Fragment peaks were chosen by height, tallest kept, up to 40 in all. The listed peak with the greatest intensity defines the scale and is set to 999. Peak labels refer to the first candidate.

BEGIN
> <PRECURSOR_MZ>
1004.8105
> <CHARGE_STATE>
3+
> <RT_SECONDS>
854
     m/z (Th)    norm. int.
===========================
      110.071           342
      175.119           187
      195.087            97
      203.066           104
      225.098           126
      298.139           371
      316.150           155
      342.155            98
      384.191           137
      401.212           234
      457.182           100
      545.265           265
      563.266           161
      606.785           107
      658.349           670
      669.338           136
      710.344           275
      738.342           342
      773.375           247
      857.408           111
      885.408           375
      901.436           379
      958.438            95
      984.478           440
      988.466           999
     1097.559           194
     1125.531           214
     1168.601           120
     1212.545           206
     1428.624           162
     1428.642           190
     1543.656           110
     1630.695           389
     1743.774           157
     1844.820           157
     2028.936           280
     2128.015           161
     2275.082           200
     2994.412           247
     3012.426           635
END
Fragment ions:
110.071 imm H
175.119 y1
195.087 int. GH
203.066 b2
225.098 int. SH
298.139 b3-18
316.150 b3
342.155 int. GHF
384.191 y3-17
401.212 y3
457.182 int. DGHF
545.265 y5
563.266 y10^2
606.785 y11^2
658.349 y6
710.344 a7
738.342 b7
773.375 y7
857.408 a8
885.408 b8
901.436 y8
958.438 y18^2
984.478 b9
988.466 y9
1097.559 b10
1125.531 y10
1168.601 b11
1212.545 y11
1428.642 y13
1543.656 y14
1630.695 y15
1743.774 y16
1844.820 y17
2028.936 y19
2128.015 y20
2275.082 y21
3012.426 prec
Top candidate: DSLLDGHFVLATLSDTDSHSQDLGSPER (prob. 99%)
Modified residues: none; Chemical formula: C127H198N36O49; Precursor mass error: -0.4 ppm; Cleavages seen: 20 of 27; Precursor neutral mass: 3011.410 Da

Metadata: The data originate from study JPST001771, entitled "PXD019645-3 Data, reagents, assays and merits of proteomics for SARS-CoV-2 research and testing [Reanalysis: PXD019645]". Sample conditions: material: cells. The protein sample was treated with trypsin for digestion. Spectrometer: Orbitrap Fusion Lumos.